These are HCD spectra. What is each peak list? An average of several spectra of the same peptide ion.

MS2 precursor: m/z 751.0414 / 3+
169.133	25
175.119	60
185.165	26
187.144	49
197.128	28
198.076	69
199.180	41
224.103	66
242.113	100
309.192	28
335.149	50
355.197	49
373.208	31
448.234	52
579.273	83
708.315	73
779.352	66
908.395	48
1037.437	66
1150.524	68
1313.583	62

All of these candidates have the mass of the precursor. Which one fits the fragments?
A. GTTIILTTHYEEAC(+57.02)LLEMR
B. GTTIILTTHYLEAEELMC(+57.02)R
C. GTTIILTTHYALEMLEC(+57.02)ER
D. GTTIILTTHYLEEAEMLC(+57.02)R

D; GTTIILTTHYLEEAEMLC(+57.02)R. b and y ions matched to peaks: 4 for A, 9 for B, 4 for C and 11 for D.

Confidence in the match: 0.99
Peak labels: 242.113 -> b3-H2O, 579.273 -> y4, 708.315 -> y5, 1150.524 -> y9, 1037.437 -> y8, 779.352 -> y6, 1313.583 -> y10, 175.119 -> y1, 448.234 -> y3, 335.149 -> y2, 355.197 -> b4-H2O, 908.395 -> y7, 373.208 -> b4